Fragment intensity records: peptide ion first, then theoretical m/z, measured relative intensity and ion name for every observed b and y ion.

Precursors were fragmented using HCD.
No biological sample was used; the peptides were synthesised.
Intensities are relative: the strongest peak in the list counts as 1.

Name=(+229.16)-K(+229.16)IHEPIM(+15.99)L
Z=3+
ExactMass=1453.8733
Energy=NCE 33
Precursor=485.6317
Mass       abundance  Annotation
132.102    0.050      y(1)
279.137    0.180      y(2)
294.218    0.010      b(1)++
350.760    0.030      b(2)++
419.289    0.260      b(3)++
483.810    1.000      b(4)++
489.274    0.030      y(4)
532.337    0.460      b(5)++
587.428    0.010      b(1)
588.879    0.520      b(6)++
662.397    0.060      b(7)++
700.512    0.020      b(2)
837.571    0.010      b(3)
966.614    0.010      b(4)
//

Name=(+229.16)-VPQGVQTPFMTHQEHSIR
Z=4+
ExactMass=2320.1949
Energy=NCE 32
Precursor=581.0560
Mass       abundance  Annotation
175.119    0.140      y(1)
288.203    0.030      y(2)
329.239    0.270      b(1)
375.235    0.060      y(3)
385.201    0.020      y(6)++
429.208    0.020      y(10)+++
453.731    0.050      y(7)++
461.559    0.120      y(11)+++
495.242    0.020      y(12)+++
504.254    0.090      y(8)++
512.294    0.100      y(4)
554.350    0.190      b(3)
569.775    0.160      y(9)++
611.371    1.000      b(4)
641.337    0.090      y(5)
643.309    0.190      y(10)++
691.835    0.830      y(11)++
710.440    0.320      b(5)
742.359    0.270      y(12)++
769.395    0.140      y(6)
806.388    0.100      y(13)++
838.498    0.060      b(6)
884.433    0.020      y(15)++
906.454    0.140      y(7)
939.546    0.030      b(7)
1007.502   0.140      y(8)
1138.542   0.060      y(9)
1285.611   0.020      y(10)
1382.663   0.050      y(11)
//

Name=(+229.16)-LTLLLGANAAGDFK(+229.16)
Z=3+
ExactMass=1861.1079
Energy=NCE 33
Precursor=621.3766
Mass       abundance  Annotation
343.254    0.020      b(1)
376.276    0.330      y(1)
444.302    0.040      b(2)
523.344    0.570      y(2)
557.386    0.210      b(3)
638.371    0.200      y(3)
670.470    0.720      b(4)
695.393    1.000      y(4)
766.430    0.550      y(5)
783.554    0.410      b(5)
837.467    0.100      y(6)
840.576    0.340      b(6)
911.613    0.220      b(7)
951.510    0.060      y(7)
1025.656   0.070      b(8)
1079.568   0.010      y(9)
1096.693   0.010      b(9)
//

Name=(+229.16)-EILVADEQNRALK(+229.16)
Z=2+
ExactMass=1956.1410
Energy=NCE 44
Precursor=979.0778
Mass       abundance  Annotation
359.213    1.000      b(1)
376.276    0.240      y(1)
472.297    0.540      b(2)
489.360    0.110      y(2)
544.325    0.050      y(7)++
560.397    0.110      y(3)
585.381    0.400      b(3)
684.449    0.140      b(4)
716.498    0.030      y(4)
755.486    0.050      b(5)
830.541    0.020      y(5)
870.513    0.110      b(6)
958.600    0.040      y(6)
999.556    0.030      b(7)
1087.642   0.130      y(7)
1241.657   0.020      b(9)
1273.706   0.040      y(9)
1372.775   0.030      y(10)
1485.859   0.020      y(11)
//

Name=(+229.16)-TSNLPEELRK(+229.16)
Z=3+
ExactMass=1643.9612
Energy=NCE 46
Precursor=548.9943
Mass       abundance  Annotation
266.692    0.030      y(2)++
323.234    0.250      y(3)++
331.218    0.170      b(1)
376.276    0.530      y(1)
387.755    0.080      y(4)++
418.250    0.290      b(2)
500.803    0.100      y(6)++
532.293    1.000      b(3)
557.345    0.030      y(7)++
635.354    0.020      b(9)++
645.377    0.430      b(4)
657.883    0.040      y(9)++
742.430    0.020      b(5)
774.503    0.030      y(4)
871.472    0.100      b(6)
903.546    0.030      y(5)
1000.599   0.220      y(6)
1113.599   0.030      b(8)
1227.726   0.010      y(8)
//

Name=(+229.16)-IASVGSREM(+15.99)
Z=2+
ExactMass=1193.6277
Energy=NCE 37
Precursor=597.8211
Mass       abundance  Annotation
166.053    0.299      y(1)
295.096    0.065      y(2)
343.254    0.909      b(1)
414.291    0.506      b(2)
450.777    1.000      b(7)++
515.298    0.506      b(8)++
538.229    0.026      y(4)
595.250    0.130      y(5)
600.392    0.779      b(4)
657.413    0.766      b(5)
694.319    0.065      y(6)
744.445    0.532      b(6)
781.351    0.195      y(7)
852.388    0.468      y(8)
1029.589   0.026      b(8)
//

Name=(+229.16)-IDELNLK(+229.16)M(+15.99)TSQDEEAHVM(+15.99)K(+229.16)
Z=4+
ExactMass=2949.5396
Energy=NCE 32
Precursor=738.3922
Mass       abundance  Annotation
311.693    0.128      y(3)++
343.254    0.154      b(1)
376.276    0.385      y(1)
380.223    0.795      y(4)++
415.741    1.000      y(5)++
458.281    0.256      b(2)
480.263    0.205      y(6)++
523.311    0.897      y(2)
544.784    0.410      y(7)++
587.324    0.154      b(3)
622.380    0.820      y(3)
642.900    0.385      b(7)++
700.408    0.103      b(4)
709.843    0.128      y(10)++
716.418    0.410      b(8)++
759.438    0.179      y(4)
766.942    0.154      b(9)++
777.063    0.692      b(16)+++
788.748    0.205      y(16)+++
814.451    0.103      b(5)
859.098    0.103      b(18)+++
870.105    0.103      y(18)+++
932.000    0.282      b(12)++
996.522    0.179      b(13)++
1061.043   0.487      b(14)++
1096.562   0.590      b(15)++
//

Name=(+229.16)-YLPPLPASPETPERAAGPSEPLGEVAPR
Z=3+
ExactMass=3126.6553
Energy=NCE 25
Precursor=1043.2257
Mass       abundance  Annotation
272.172    0.045      y(2)
393.234    0.212      b(1)
442.277    0.061      y(4)
506.318    0.849      b(2)
603.370    0.045      b(3)
753.905    0.076      y(15)++
813.507    0.076      b(5)
838.478    0.091      y(8)
866.952    0.030      y(17)++
917.476    0.212      y(18)++
989.036    0.030      b(17)++
1145.599   0.106      b(20)++
1158.085   0.136      y(23)++
1208.627   0.030      y(12)
1263.153   0.091      y(25)++
1294.724   0.091      b(10)
1311.680   1.000      y(26)++
1343.700   0.045      b(24)++
1368.222   0.151      y(27)++
//

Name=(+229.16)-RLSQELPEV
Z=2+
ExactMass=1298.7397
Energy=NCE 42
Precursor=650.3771
Mass       abundance  Annotation
118.086    0.030      y(1)
247.129    0.060      y(2)
344.182    0.270      y(3)
357.727    0.130      b(4)++
386.271    0.090      b(1)
422.248    1.000      b(5)++
478.790    0.250      b(6)++
499.355    0.020      b(2)
527.316    0.120      b(7)++
586.387    0.050      b(3)
591.838    0.030      b(8)++
714.446    0.130      b(4)
843.489    0.670      b(5)
956.573    0.110      b(6)
//

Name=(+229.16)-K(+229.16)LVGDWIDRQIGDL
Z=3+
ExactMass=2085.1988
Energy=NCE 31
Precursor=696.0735
Mass       abundance  Annotation
247.129    0.043      y(2)
350.760    0.217      b(2)++
400.294    0.304      b(3)++
428.805    0.043      b(4)++
486.318    1.000      b(5)++
579.358    0.174      b(6)++
635.900    0.131      b(7)++
693.413    0.348      b(8)++
701.394    0.217      y(6)
771.464    0.087      b(9)++
929.505    0.087      y(8)
978.059    0.043      b(13)++
1115.584   0.217      y(9)
1287.633   0.087      y(11)
//

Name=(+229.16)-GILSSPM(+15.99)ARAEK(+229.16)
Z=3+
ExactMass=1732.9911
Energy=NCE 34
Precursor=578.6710
Mass       abundance  Annotation
287.192    0.375      b(1)
366.732    0.125      y(4)++
376.276    0.688      y(1)
400.276    0.562      b(2)
402.250    0.438      y(5)++
505.318    0.375      y(2)
513.360    0.500      b(3)
524.295    0.062      y(7)++
576.355    1.000      y(3)
579.829    0.875      b(9)++
600.392    0.438      b(4)
611.327    0.062      y(9)++
667.869    0.125      y(10)++
687.424    0.812      b(5)
//

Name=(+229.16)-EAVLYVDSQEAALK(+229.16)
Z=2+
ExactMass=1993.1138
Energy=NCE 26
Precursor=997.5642
Mass       abundance  Annotation
359.213    0.333      b(1)
376.276    0.778      y(1)
430.250    0.444      b(2)
489.360    0.444      y(2)
529.318    1.000      b(3)
560.397    0.333      y(3)
631.434    0.333      y(4)
642.402    1.000      b(4)
760.477    0.222      y(5)
805.466    0.667      b(5)
904.534    0.444      b(6)
975.567    0.889      y(7)
1019.561   0.778      b(7)
1090.594   0.556      y(8)
1189.663   0.444      y(9)
1352.726   0.556      y(10)
1363.694   0.222      b(10)
1434.731   0.111      b(11)
1465.810   0.444      y(11)
1505.769   0.222      b(12)
1564.878   0.111      y(12)
1618.853   0.111      b(13)
//